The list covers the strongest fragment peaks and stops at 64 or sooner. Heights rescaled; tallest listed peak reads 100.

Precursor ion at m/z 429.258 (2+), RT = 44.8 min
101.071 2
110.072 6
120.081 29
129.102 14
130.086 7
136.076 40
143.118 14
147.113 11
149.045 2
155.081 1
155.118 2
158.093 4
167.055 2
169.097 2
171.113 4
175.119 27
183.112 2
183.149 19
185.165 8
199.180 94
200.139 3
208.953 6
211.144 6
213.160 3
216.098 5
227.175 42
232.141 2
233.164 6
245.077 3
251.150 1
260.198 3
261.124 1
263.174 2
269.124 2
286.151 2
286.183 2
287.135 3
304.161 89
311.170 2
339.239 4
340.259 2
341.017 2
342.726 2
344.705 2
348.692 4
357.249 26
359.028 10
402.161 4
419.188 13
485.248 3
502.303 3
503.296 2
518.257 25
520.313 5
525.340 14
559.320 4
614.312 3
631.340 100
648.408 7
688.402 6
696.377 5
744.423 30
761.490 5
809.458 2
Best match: ILLVDER (99%)
Theoretical neutral mass: 856.5018 Da | Intensity explained: 60% | Bonds covered: 6 of 6 | Protein: CCR4-NOT transcription complex subunit 1 (Cnot1, Q6ZQ08) | Order taken from the database: none
Assigned peaks: y1-NH3+ at 158.093 | y1+ at 175.119 | internal-LV-CO at 185.165 | a2+ at 199.180 | internal-LV at 213.160 | b2+ at 227.175 | internal-DE at 245.077 | y2-H2O+ at 286.151 | y2-NH3+ at 287.135 | y2+ at 304.161 | b3+ at 340.259 | y3-NH3+ at 402.161 | y3+ at 419.188 | y4+ at 518.257 | y5-NH3+ at 614.312 | y5+ at 631.340 | y6+ at 744.423

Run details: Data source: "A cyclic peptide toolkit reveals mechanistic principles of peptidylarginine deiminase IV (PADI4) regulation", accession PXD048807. The sample comes from Mus musculus. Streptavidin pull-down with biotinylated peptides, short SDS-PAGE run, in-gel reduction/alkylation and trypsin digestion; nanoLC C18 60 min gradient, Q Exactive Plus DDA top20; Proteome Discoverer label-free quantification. Sample conditions: strain: E14 mouse embryonic stem cells; material: cell lysate; genotype: stable expression of human PADI4; extract: cyclic peptide pull-down. Digestion of the proteins employed trypsin. Precursor fragmentation: HCD.